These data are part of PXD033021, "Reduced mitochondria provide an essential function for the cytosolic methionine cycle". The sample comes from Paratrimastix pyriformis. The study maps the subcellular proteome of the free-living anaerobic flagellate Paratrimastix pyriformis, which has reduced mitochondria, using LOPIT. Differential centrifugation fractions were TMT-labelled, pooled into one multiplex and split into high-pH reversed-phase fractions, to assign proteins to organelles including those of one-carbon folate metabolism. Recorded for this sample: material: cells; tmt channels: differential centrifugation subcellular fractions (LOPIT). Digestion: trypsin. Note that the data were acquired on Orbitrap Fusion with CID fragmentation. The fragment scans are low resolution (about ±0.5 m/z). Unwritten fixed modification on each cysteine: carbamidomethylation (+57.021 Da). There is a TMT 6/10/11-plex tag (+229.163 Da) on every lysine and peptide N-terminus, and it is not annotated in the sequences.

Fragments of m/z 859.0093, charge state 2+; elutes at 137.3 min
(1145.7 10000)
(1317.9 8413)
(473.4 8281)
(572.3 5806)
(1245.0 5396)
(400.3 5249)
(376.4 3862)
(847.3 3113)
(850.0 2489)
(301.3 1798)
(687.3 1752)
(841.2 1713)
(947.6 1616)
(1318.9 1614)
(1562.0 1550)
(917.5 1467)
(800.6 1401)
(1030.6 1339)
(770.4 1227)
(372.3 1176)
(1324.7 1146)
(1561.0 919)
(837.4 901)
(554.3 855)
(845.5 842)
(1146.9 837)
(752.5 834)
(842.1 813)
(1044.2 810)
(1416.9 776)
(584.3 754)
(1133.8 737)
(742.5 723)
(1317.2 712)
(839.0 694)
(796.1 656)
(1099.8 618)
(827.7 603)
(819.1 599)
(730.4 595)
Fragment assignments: b8 = 1145.7, y9 = 1317.9, y2 = 473.4, y3 = 572.3, b9 = 1245.0, b2 = 400.3, y1 = 376.4, precursor-H2O++ = 850.0, b1 = 301.3, y4 = 687.3, y6 = 947.6, y9 isotope = 1318.9, b6 = 917.5, y5 = 800.6, b7 = 1030.6, b5 = 770.4, a2 = 372.3, y3-H2O = 554.3, b8 isotope = 1146.9, b5-H2O = 752.5, y10 = 1416.9, b4 = 584.3, y7 = 1133.8, a5 = 742.5
Putative peptide: AVPSWFIDVPK
Est. probability: 99%
Mods: only the fixed ones
Error: +1.4 ppm
Share of listed intensity explained: 81%
Cleavages seen: 9 of 10
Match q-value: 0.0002
Protein match: isoleucine--tRNA ligase (PAPYR_809, A0ABQ8UWE3)
Residues: 412-422
Taxon: Paratrimastix pyriformis
Order not shown by the fragments: P3-S4